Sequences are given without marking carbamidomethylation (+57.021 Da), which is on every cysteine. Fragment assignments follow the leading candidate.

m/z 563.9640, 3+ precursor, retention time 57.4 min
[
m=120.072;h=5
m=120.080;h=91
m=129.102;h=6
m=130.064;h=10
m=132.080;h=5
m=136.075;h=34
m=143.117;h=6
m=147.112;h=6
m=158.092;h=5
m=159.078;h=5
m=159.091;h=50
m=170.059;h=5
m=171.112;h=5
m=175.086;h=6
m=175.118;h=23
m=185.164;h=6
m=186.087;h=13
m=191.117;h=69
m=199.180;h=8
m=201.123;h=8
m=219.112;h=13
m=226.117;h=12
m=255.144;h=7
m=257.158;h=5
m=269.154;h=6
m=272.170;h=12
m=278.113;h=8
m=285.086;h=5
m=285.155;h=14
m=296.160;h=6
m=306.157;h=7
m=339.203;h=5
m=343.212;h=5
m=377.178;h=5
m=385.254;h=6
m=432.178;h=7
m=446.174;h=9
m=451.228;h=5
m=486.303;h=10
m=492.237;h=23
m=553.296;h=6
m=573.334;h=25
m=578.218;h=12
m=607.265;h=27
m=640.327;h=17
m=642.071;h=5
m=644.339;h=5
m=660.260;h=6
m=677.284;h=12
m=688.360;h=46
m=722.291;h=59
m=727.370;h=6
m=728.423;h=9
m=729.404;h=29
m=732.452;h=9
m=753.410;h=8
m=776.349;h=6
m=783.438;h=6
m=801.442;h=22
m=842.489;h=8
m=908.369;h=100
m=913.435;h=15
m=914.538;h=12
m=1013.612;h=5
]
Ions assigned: y1 175.118, y2 272.170, y3 385.254, y4 486.303, y5 573.334, y6 688.360, y7 801.442, y8 914.538, b5 578.218, b6 677.284, b7 776.349, y1-NH3 158.092, y2-NH3 255.144, y7-H2O 783.438, b6-NH3 660.260, NYV internal 377.178, Y immonium 136.075
Likeliest peptide: DGQNYVVLLDSTLPR [secure, 99%]
Mods: none; Chemical formula: C74H120N20O25; Monoisotopic mass: 1688.8733 Da; Precursor mass error: -1.9 ppm; Intensity explained: 25%; Bond coverage: 10 of 14; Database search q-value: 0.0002; Taxon: Canis lupus

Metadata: The sample originates from Canis lupus lupus. The study tests whether an injectable silk fibroin hydrogel containing magnetic nanohydroxyapatite and/or osteogenic growth peptide promotes osteogenic differentiation of canine periodontal ligament stem cells. Proteomics of cells cultured with the different hydrogel formulations was used to identify the signalling pathways involved. Conditions of this sample: material: periodontal ligament stem cells. The proteins were cleaved with trypsin. Source instrument: Q Exactive.